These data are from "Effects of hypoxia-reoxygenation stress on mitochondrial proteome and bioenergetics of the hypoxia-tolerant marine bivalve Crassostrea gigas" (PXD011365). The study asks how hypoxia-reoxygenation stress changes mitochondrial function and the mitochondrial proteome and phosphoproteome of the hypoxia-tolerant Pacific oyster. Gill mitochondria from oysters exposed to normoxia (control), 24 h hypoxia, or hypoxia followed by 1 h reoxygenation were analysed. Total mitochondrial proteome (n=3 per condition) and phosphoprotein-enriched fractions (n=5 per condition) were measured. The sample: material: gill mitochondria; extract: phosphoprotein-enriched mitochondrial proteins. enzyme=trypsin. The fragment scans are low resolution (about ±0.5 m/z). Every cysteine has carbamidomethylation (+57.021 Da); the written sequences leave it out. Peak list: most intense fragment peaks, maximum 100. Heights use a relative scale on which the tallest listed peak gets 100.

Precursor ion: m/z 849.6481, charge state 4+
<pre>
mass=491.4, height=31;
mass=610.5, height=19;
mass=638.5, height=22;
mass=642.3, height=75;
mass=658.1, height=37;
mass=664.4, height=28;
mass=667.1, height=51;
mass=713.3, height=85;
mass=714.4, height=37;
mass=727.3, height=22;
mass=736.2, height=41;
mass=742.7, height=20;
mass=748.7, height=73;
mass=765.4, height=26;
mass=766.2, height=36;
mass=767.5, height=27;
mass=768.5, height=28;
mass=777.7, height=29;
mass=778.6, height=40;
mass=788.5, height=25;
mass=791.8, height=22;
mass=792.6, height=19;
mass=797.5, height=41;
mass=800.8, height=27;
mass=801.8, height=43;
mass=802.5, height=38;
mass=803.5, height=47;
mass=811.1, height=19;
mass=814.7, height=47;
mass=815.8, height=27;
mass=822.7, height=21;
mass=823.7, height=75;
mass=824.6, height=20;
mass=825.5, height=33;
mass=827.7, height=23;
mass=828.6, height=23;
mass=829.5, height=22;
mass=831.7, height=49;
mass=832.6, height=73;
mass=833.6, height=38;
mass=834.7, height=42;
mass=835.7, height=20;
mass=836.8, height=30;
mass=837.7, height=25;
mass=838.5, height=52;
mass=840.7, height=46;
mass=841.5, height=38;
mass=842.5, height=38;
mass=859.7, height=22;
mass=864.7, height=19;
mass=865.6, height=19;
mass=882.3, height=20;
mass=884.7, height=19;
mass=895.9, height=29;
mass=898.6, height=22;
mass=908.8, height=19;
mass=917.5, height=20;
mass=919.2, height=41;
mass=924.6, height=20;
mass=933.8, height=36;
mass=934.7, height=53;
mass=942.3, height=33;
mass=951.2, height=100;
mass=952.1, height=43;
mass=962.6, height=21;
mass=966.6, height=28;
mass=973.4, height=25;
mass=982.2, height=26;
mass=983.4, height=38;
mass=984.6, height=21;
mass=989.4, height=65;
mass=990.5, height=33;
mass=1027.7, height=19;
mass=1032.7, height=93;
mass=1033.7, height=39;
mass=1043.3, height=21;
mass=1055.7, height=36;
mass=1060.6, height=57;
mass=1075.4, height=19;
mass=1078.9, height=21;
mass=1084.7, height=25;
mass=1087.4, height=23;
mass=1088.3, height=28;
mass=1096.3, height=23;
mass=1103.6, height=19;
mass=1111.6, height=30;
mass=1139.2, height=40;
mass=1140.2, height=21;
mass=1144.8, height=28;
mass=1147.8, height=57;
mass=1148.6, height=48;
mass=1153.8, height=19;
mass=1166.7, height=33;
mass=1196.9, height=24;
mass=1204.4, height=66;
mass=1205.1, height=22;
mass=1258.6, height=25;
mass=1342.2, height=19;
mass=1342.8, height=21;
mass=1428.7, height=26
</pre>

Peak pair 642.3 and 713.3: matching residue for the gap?
The spacing comes out at 71.0. That corresponds to alanine (A), residue mass 71.0.

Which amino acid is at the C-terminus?
That is lysine (K).

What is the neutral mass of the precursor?
It comes to 3394.563 Da, via (m/z − 1.00728) × 4.

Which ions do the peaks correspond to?
b_10^2+ = 610.5 | y_5 = 642.3 | b_11^2+ = 667.1 | y_6 = 713.3 | y_6 isotope = 714.4 | b_12^2+ = 748.7 | y_15^2+ = 836.8 | y_7 = 842.5 | b_16^2+ = 898.6 | b_17^2+ = 933.8 | y_18^2+ = 951.2 | y_8 = 989.4 | y_8 isotope = 990.5 | y_19^2+ = 1032.7 | b_21^2+ = 1147.8 | b_22^2+ = 1204.4 | b_24^2+ = 1342.2

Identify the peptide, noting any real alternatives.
{"YENKPNICVTLYGDGAANQGQLFEAYNM(+15.99)AK": "99%"}

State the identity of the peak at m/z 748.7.
The ion b_12^2+ gives the peak at m/z 748.7; it corresponds to the first 12 residues (YENKPNICVTLY), charge 2+.

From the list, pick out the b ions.
b10, b11, b12, b16, b17, b21, b22 and b24.

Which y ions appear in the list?
y5, y6, y7, y8, y15, y18 and y19.

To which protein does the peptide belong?
pyruvate dehydrogenase (acetyl-transferring) (CGI_10004181, K1QI11), residues 241 to 270; it is shared, with other genes numbering 5.